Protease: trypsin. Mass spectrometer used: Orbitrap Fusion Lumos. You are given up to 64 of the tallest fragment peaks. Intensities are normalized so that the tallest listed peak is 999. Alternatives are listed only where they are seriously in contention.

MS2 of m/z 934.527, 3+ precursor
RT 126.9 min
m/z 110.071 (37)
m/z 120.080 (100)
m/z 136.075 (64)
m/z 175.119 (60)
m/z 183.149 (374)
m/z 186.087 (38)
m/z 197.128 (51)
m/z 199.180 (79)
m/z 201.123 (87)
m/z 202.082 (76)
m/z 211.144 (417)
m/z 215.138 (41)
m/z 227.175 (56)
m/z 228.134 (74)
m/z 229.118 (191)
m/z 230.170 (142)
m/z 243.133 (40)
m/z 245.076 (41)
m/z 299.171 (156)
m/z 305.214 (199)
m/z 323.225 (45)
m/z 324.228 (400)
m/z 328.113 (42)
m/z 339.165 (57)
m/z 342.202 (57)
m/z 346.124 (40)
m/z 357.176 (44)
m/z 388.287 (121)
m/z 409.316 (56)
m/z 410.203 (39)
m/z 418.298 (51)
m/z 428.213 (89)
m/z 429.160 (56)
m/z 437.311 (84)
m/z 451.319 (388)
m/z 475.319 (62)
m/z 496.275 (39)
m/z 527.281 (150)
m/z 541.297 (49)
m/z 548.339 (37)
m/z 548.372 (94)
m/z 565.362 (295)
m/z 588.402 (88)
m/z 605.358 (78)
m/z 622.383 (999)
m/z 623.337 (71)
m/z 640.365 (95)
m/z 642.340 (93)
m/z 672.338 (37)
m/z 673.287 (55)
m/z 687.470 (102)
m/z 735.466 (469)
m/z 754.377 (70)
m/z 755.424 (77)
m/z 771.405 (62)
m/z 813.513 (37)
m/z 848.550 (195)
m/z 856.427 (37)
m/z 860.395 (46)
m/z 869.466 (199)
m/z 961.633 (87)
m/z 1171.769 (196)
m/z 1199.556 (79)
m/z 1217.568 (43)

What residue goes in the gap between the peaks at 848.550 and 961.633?
The distance between the peaks is 113.083, which fits the residue mass of leucine or isoleucine (L/I), 113.084.

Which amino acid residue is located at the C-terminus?
K, lysine.

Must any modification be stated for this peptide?
Yes, modified as follows: a TMTpro tag on K23.

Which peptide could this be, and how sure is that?
VELNALMTDETISNVPILILGNK[+304.2071]
Reliability: firm

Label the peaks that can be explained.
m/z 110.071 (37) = unknown
m/z 120.080 (100) = unknown
m/z 136.075 (64) = unknown
m/z 175.119 (60) = unknown
m/z 183.149 (374) = internal PI-28
m/z 186.087 (38) = internal NA
m/z 197.128 (51) = internal VP
m/z 199.180 (79) = internal IL-28
m/z 201.123 (87) = a2
m/z 202.082 (76) = internal SN
m/z 211.144 (417) = internal PI
m/z 215.138 (41) = internal TI
m/z 227.175 (56) = internal IL
m/z 228.134 (74) = internal LN
m/z 229.118 (191) = b2
m/z 230.170 (142) = unknown
m/z 243.133 (40) = internal EL
m/z 245.076 (41) = internal DE
m/z 299.171 (156) = internal LNA
m/z 305.214 (199) = tag ion
m/z 323.225 (45) = unknown
m/z 324.228 (400) = internal PIL
m/z 328.113 (42) = internal TDE-18
m/z 339.165 (57) = internal ELN-18
m/z 342.202 (57) = b3
m/z 346.124 (40) = internal TDE
m/z 357.176 (44) = internal ELN
m/z 388.287 (121) = unknown
m/z 409.316 (56) = unknown
m/z 410.203 (39) = unknown
m/z 418.298 (51) = unknown
m/z 428.213 (89) = internal ELNA
m/z 429.160 (56) = unknown
m/z 437.311 (84) = internal PILI
m/z 451.319 (388) = y1
m/z 475.319 (62) = unknown
m/z 496.275 (39) = unknown
m/z 527.281 (150) = b5
m/z 541.297 (49) = unknown
m/z 548.339 (37) = y2-17
m/z 548.372 (94) = unknown
m/z 565.362 (295) = y2
m/z 588.402 (88) = unknown
m/z 605.358 (78) = y3-17
m/z 622.383 (999) = y3
m/z 623.337 (71) = b6-17
m/z 640.365 (95) = b6
m/z 642.340 (93) = unknown
m/z 672.338 (37) = unknown
m/z 673.287 (55) = unknown
m/z 687.470 (102) = unknown
m/z 735.466 (469) = y4
m/z 754.377 (70) = b7-17
m/z 755.424 (77) = unknown
m/z 771.405 (62) = b7
m/z 813.513 (37) = unknown
m/z 848.550 (195) = y5
m/z 856.427 (37) = unknown
m/z 860.395 (46) = unknown
m/z 869.466 (199) = unknown
m/z 961.633 (87) = y6
m/z 1171.769 (196) = y8
m/z 1199.556 (79) = b11-18
m/z 1217.568 (43) = b11

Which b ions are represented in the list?
b2, b3, b5, b6, b7 and b11.

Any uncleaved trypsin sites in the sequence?
Count: 0.

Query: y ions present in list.
y1, y2, y3, y4, y5, y6 and y8.